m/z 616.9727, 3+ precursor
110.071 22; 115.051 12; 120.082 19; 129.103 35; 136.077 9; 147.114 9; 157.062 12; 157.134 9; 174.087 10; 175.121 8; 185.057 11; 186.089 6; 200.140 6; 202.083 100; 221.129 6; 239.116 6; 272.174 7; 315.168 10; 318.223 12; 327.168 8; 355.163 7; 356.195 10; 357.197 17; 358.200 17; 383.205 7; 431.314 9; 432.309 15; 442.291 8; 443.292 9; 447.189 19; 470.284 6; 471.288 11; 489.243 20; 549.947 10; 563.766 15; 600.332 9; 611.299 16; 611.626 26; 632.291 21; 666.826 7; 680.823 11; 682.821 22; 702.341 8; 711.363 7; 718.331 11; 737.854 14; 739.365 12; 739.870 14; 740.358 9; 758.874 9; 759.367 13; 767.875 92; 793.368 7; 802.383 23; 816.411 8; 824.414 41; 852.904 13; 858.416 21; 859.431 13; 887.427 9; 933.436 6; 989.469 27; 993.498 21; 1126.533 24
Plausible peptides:
1. SNLGLTHHMFGRDHAGV 0.99
Modified residues: none; Elemental formula: C79H121N27O23S; Calculated monoisotopic mass: 1847.8849 Da; Explained intensity: 56%; Bond coverage: 11 of 16; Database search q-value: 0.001; Protein: sulfate adenylyltransferase (SAMN02745219_03055, A0A1M6L4S9); Location: 288-304; Precursor neutral mass: 1847.896 Da; Peptide ends: one end was not made by the enzyme; Order not fixed by the main ion series: S1-N2, G11-D13, A15-V17
Peak labels:
110.071 → imm H
120.082 → imm F
174.087 → a2
185.057 → b2-NH3
202.083 → b2
239.116 → int. TH
315.168 → b3
355.163 → b4-NH3
383.205 → y4
549.947 → y15 3+
563.766 → y10 2+
611.299 → parent-NH3 3+
632.291 → y11 2+
682.821 → y12 2+
711.363 → y7
739.365 → y13 2+
739.870 → y13 2+ isotope
758.874 → y14-H2O 2+
759.367 → y14-NH3 2+
767.875 → y14 2+
793.368 → b14-H2O 2+
802.383 → b14 2+
824.414 → y15 2+
858.416 → y8
989.469 → y9
1126.533 → y10

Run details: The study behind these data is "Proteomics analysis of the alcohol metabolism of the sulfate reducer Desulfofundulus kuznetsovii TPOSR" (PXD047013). Species: Desulfofundulus sp. TPOSR. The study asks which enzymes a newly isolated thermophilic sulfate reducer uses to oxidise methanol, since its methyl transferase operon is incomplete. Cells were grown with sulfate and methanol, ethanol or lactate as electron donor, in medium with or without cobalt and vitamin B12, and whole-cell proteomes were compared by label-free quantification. Experimental condition: strain: TPOSR (DSM 110707); genome: GCF_011393055.1; material: cells; treatment: lactate (20 mM) as electron donor; time: mid-exponential phase. The proteins were cleaved with trypsin. Fragmentation was carried out by HCD, with Orbitrap Exploris 480 as the instrument.